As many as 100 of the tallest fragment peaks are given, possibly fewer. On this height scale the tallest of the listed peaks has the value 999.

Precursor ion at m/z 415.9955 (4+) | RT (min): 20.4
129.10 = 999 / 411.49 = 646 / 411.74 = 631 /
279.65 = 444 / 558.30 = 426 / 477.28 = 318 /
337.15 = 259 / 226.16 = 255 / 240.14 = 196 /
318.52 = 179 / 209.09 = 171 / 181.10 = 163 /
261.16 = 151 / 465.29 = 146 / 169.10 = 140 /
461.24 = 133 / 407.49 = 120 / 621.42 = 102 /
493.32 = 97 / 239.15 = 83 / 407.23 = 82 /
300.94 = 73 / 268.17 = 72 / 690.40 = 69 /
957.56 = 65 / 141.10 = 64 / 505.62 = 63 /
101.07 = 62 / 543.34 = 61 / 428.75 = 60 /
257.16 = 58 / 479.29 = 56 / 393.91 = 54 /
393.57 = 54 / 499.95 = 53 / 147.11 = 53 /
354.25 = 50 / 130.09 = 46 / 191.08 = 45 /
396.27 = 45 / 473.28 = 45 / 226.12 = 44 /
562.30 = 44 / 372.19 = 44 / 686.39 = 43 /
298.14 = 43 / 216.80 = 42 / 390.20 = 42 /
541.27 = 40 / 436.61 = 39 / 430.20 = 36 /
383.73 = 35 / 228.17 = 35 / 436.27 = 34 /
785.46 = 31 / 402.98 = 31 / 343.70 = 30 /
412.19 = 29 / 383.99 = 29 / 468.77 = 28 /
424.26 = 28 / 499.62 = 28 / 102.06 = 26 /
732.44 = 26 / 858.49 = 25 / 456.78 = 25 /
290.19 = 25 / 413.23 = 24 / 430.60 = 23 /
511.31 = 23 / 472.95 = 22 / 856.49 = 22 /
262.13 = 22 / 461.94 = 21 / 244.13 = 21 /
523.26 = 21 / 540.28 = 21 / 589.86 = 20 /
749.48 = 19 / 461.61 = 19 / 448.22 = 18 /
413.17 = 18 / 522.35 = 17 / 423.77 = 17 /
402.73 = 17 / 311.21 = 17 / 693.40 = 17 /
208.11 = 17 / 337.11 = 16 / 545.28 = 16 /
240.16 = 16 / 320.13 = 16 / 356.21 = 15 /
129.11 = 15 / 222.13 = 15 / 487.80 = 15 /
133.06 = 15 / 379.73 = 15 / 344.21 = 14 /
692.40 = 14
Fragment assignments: 147.11 [y(1)] | 261.16 [y(2)] | 390.20 [y(3)] | 461.24 [y(4)] | 558.30 [y(5)] | 279.65 [y(5)^2] | 686.39 [y(6)] | 343.70 [y(6)^2] | 785.46 [y(7)] | 856.49 [y(8)] | 428.75 [y(8)^2] | 477.28 [y(9)^2] | 318.52 [y(9)^3] | 589.86 [y(11)^2] | 393.57 [y(11)^3] | 436.27 [y(12)^3] | 511.31 [y(14)^3] | 383.73 [y(14)^4] | 505.62 [b(14)^3] | 129.10 [y(1)-H2O] | 130.09 [y(1)-NH3] | 244.13 [y(2)-NH3] | 372.19 [y(3)-H2O] | 540.28 [y(5)-H2O] | 541.27 [y(5)-NH3] | 468.77 [y(9)-NH3^2] | 209.09 [b(2)-H2O] | 337.15 [b(3)-H2O] | 562.30 [b(5)-H2O] | 690.40 [b(6)-H2O] | 858.49 [b(8)-H2O] | 957.56 [b(9)-H2O] | 479.29 [b(9)-H2O^2] | 543.34 [b(10)-H2O^2] | 692.40 [b(13)-NH3^2] | 102.06 [a(1)] | 411.49 [precursor-H2O^4] | 141.10 [int(PA-CO)] | 169.10 [int(PA)] | 226.12 [int(PQ)] | 226.16 [int(KP)] | 228.17 [int(VK)] | 257.16 [int(QK)] | 268.17 [int(PAV)] | 298.14 [int(PAE)] | 354.25 [int(KPK)] | 396.27 [int(KPAV)] | 412.19 [int(PAEN)] | 493.32 [int(PKPAV)] | 621.42 [int(PKPAVK)] | 101.07 [immonium Q] | 383.99 [y(14)^4+i] | 393.91 [y(11)^3+i] | 411.74 [precursor-H2O^4+i] | 436.61 [y(12)^3+i]
Interpretation: EPQKPKPAVKPAENK
Chance of being right: 0.99
Formula: C74H125N21O22
Calculated monoisotopic mass: 1659.9308 Da
Precursor mass error: +13.3 ppm
Explained intensity: 79%
Cleavages seen: 12 of 14
From protein: Translation initiation factor IF-2 (infB, A0AB35FX10)
Protein's organism: Leuconostoc gelidum
Order not shown by the fragments: P2-Q3, P5-K6

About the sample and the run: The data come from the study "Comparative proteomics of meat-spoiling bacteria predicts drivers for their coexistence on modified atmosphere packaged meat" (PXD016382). Sample conditions: material: bacterial cells; medium: meat simulation medium; time: exponential growth phase. Protein digestion was performed with trypsin. The measurements used Q Exactive HF-X as the mass spectrometer and HCD for fragmentation.